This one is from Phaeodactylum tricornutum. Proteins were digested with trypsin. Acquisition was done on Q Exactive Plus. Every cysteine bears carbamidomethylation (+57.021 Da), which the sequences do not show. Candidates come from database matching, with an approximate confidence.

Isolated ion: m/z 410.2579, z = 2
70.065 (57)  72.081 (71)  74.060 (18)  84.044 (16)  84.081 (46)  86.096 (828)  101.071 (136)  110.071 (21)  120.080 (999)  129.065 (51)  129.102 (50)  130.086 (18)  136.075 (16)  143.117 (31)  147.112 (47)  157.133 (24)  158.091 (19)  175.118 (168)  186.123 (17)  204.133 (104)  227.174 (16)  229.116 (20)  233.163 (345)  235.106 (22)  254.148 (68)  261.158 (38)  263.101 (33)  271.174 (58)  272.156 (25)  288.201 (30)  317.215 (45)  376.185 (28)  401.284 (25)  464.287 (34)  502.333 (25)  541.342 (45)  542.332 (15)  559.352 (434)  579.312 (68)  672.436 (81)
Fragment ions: F immonium 120.08; L/I immonium 86.10; y5 559.35; a2 233.16; y1 175.12; y6 672.44; int. LGT-H2O 254.15; y2-NH3 271.17; y5-H2O 541.34; b2 261.16; y2 288.20; y4 502.33; int. LGT 272.16; y3 401.28; y1-NH3 158.09; T immonium 74.06; int. IL 227.17
Rank 1: FLGTILR
Confidence: 0.99
Formula: C39H66N10O9; Calculated monoisotopic mass: 818.5014 Da; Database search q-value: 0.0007; Protein: Exocyst complex subunit EXOC6/Sec15 C-terminal domain-containing protein (PHATRDRAFT_42858, B7FPT6); Species: Phaeodactylum tricornutum; Order not fixed by the main ion series: none